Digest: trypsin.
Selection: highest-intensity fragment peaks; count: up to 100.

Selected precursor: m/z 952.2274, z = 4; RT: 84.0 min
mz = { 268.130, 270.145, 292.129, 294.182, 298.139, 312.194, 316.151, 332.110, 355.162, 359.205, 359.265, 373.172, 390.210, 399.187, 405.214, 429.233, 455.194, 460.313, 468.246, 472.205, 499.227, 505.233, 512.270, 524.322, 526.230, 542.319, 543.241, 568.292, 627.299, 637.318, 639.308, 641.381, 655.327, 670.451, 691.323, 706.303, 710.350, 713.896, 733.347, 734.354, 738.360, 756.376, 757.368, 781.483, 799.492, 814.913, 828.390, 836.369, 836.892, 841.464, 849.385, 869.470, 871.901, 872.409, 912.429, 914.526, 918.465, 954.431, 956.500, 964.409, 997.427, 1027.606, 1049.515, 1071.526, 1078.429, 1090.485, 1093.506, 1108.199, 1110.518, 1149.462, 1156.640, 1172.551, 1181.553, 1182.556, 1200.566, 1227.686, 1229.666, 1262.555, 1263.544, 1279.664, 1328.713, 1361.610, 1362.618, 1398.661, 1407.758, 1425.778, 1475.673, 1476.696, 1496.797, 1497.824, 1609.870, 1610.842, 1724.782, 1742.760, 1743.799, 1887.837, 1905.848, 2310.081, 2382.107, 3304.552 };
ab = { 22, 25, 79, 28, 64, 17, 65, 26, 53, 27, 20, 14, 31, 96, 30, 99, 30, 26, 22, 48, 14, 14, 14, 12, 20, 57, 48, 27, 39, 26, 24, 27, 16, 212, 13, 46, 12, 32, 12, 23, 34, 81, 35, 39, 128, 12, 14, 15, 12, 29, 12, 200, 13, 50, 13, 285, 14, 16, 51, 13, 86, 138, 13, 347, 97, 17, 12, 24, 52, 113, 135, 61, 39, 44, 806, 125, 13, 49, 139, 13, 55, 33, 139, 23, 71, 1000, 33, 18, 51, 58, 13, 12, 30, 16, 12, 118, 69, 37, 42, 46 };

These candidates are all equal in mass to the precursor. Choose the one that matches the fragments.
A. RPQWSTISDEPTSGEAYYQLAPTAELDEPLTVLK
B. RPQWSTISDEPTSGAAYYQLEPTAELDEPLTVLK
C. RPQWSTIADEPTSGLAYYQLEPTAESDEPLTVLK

A
Matched b and y ions: 23 for A, 18 for B and 9 for C.

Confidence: very high
Ion assignments:
m/z 359.265: y3
m/z 460.313: y4
m/z 670.451: y6
m/z 799.492: y7
m/z 914.526: y8
m/z 1027.606: y9
m/z 1156.640: y10
m/z 1227.686: y11
m/z 1328.713: y12
m/z 1425.778: y13
m/z 1496.797: y14
m/z 568.292: b4
m/z 655.327: b5
m/z 756.376: b6
m/z 869.470: b7
m/z 956.500: b8
m/z 1071.526: b9
m/z 1200.566: b10
m/z 1398.661: b12
m/z 836.369: b15²⁺
m/z 871.901: b16²⁺
m/z 1905.848: b17
m/z 2310.081: b20
m/z 781.483: y7-H2O
m/z 1407.758: y13-H2O
m/z 637.318: b5-H2O
m/z 738.360: b6-H2O
m/z 1182.556: b10-H2O
m/z 691.323: b12-NH3²⁺
m/z 734.354: b13-H2O²⁺
m/z 1724.782: b16-H2O
m/z 1887.837: b17-H2O
m/z 1090.485: b19-NH3²⁺
m/z 841.464: a7
m/z 270.145: internal APT
m/z 292.129: internal YQ
m/z 294.182: internal PLT-H2O
m/z 312.194: internal PLT
m/z 332.110: internal SDE
m/z 399.187: internal PTAE
m/z 405.214: internal YQL
m/z 455.194: internal YYQ
m/z 472.205: internal PTSGE
m/z 499.227: internal PQWS
m/z 512.270: internal PTAEL
m/z 526.230: internal AYYQ
m/z 543.241: internal PTSGEA
m/z 627.299: internal PTAELD
Further peaks fit a co-eluting peptide: DTVLIVLADDDLDDGSAR, 2+, precursor 951.97. Ions: b3 316.151, y4 390.210, b4 429.233, y5 505.233, b5 542.319, b6 641.381, y7 733.347, y10 1078.429, y11 1149.462, y12 1262.555, y13 1361.610